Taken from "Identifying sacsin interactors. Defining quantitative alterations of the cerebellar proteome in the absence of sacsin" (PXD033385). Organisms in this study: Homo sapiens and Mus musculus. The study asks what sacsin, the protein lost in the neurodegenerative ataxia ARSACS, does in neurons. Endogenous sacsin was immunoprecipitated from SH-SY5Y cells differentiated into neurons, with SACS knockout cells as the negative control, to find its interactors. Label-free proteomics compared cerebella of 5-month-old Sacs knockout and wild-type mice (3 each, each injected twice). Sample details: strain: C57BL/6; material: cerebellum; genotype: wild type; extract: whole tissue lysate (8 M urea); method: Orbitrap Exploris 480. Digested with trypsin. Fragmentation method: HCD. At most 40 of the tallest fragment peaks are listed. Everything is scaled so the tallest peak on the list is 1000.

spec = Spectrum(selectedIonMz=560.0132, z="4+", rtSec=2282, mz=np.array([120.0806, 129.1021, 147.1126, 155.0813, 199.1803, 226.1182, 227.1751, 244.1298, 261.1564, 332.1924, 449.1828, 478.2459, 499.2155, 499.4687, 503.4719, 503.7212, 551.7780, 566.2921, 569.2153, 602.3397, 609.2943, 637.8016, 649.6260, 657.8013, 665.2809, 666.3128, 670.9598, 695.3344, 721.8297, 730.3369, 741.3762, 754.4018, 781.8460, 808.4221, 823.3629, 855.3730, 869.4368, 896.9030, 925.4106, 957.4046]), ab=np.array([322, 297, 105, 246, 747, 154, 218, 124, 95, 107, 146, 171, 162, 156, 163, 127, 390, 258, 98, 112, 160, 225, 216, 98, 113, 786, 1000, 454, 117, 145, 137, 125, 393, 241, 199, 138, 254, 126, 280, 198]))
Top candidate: IIPGFM[Oxidation]CQGGDFTRHNGTGGR 0.85; or IIP[Oxidation]GFMCQGGDFTRHNGTGGR 0.10
The site of the modification is ambiguous.
Modified residues: oxidation on M6
Molecular formula: C94H145N31O29S2
Mass error: -1.3 ppm
Intensity explained: 62%
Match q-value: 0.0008
Precursor neutral mass: 2236.024 Da
Marked peaks, assuming the first: 120.0806 -> imm(F), 155.0813 -> internal PG, 199.1803 -> a2, 227.1751 -> b2, 449.1828 -> internal PGFM[Oxidation], 478.2459 -> y9^2, 503.4719 -> y19^4, 503.7212 -> y19^4 13C, 551.7780 -> y10^2, 609.2943 -> y11^2, 637.8016 -> y12^2, 657.8013 -> y13-17^2, 666.3128 -> y13^2, 670.9598 -> y19^3, 721.8297 -> y14-17^2, 730.3369 -> y14^2, 781.8460 -> y15^2, 925.4106 -> y18-64^2, 957.4046 -> y18^2